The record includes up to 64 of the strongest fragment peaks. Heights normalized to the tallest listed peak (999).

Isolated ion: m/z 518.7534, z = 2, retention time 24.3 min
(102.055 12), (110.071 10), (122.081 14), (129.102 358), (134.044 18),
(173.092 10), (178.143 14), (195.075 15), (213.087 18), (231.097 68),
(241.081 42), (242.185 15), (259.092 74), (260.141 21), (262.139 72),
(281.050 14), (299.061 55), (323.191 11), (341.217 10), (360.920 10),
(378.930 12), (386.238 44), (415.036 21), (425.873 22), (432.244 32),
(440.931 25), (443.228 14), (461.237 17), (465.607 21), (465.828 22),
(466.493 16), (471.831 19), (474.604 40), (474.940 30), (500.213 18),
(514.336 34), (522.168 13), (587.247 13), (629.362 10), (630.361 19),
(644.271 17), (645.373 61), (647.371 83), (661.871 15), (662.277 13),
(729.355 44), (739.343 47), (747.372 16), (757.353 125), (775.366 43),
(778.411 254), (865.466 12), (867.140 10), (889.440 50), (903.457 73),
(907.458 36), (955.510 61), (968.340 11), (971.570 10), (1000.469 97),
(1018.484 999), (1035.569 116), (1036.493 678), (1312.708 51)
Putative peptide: EEMKSGLKD [99%]
Formula: C42H73N11O17S
Precursor mass error: +1.5 ppm
Intensity explained: 43%
Cleavages seen: 8 of 8
Peaks accounted for:
134.044 y1
262.139 y2
432.244 y4
260.141 y5++
647.371 y6
778.411 y7
907.458 y8
259.092 b2
662.277 b6
775.366 b7
903.457 b8
629.362 y6-H2O
889.440 y8-H2O
241.081 b2-H2O
500.213 b4-H2O
587.247 b5-H2O
644.271 b6-H2O
757.353 b7-H2O
443.228 b8-H2O++
102.055 a1
231.097 a2
747.372 a7
1036.493 precursor
386.238 int KSGL

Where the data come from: Sample source (organism): Homo sapiens. Cells lysed, HLA-I complexes immunoprecipitated with W6/32, peptides acid-eluted, RP-HPLC fractionated (odd/even pools without beta2-microglobulin), label-free LC-MS/MS on Orbitrap Fusion Lumos with de novo sequencing. Sample details: strain: C8166; material: T cell line cells; treatment: HIV-1 IIIB infection; extract: HLA class I-bound peptides (W6/32 immunoprecipitation). Protease: none. Source instrument: Orbitrap Fusion Lumos.